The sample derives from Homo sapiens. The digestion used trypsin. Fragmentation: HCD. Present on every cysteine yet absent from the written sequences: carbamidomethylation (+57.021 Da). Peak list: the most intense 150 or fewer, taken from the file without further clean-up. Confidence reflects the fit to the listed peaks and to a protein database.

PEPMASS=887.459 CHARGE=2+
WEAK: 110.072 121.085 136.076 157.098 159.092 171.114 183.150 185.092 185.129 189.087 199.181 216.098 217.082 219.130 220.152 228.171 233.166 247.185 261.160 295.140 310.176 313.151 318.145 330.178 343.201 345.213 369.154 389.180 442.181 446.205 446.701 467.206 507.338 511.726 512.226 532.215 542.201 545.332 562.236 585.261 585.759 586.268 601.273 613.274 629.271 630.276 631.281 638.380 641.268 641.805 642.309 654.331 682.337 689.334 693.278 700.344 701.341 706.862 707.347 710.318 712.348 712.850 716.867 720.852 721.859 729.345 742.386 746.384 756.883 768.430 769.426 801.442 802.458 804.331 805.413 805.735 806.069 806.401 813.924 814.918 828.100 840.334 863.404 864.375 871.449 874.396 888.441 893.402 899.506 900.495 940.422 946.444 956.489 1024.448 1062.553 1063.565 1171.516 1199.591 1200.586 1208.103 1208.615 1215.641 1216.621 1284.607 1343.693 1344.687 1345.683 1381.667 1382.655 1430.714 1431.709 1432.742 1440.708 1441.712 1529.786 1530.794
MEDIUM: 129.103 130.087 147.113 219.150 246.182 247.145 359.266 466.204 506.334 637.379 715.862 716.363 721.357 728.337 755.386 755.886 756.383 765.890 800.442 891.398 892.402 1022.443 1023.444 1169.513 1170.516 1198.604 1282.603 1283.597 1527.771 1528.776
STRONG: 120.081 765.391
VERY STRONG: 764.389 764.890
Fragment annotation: 147.113 = y_1+, 246.182 = y_2+, 359.266 = y_3+, 506.334 = y_4+, 637.379 = y_5+, 800.442 = y_6+, 899.506 = y_7+, 1215.641 = y_9+, 1343.693 = y_10+, 1430.714 = y_11+, 715.862 = y_11++, 1527.771 = y_12+, 764.389 = y_12++, 813.924 = y_13++, 247.145 = b_2+, 712.348 = b_6+, 129.103 = y_1-H2O+, 130.087 = y_1-NH3+, 228.171 = y_2-H2O+, 1198.604 = y_9-NH3+, 706.862 = y_11-H2O++, 707.347 = y_11-NH3++, 755.386 = y_12-H2O++, 755.886 = y_12-NH3++, 219.150 = a_2+, 157.098 = PS-CO internal, 185.092 = PS internal, 216.098 = SQ internal, 233.166 = FL-CO internal, 261.160 = FL internal, 295.140 = PSQ-H2O internal, 313.151 = PSQ internal, 369.154 = SQH(+15.99) internal, 442.181 = YMF internal, 466.204 = PSQH(+15.99) internal, 532.215 = SQH(+15.99)Y internal, 629.271 = PSQH(+15.99)Y internal, 728.337 = PSQH(+15.99)YV internal, 110.072 = immonium H, 120.081 = immonium F, 136.076 = immonium Y, 121.085 = immonium F isotope, 220.152 = a_2+ isotope, 247.185 = y_2+ isotope, 467.206 = PSQH(+15.99) internal isotope, 507.338 = y_4+ isotope, 630.276 = PSQH(+15.99)Y internal isotope, 638.380 = y_5+ isotope, 716.363 = y_11++ isotope, 716.867 = y_11++ 2nd isotope, 729.345 = PSQH(+15.99)YV internal isotope, 756.383 = y_12-NH3++ isotope, 756.883 = y_12-NH3++ 2nd isotope, 764.890 = y_12++ isotope, 765.391 = y_12++ 2nd isotope, 765.890 = y_12++ 3rd isotope, 801.442 = y_6+ isotope, 1344.687 = y_10+ isotope, 1345.683 = y_10+ 2nd isotope, 1431.709 = y_11+ isotope, 1528.776 = y_12+ isotope, 1529.786 = y_12+ 2nd isotope, 1530.794 = y_12+ 3rd isotope
Potential peptides:
1. FVPSQH(+15.99)YVYMFLVK (confidence 80%)
2. FVPSQHYVYM(+15.99)FLVK (confidence 15%)
The site of the modification is ambiguous.
Source protein: Neutrophil cytosol factor 1 (NCF1, P14598) | Measured neutral mass: 1772.903 Da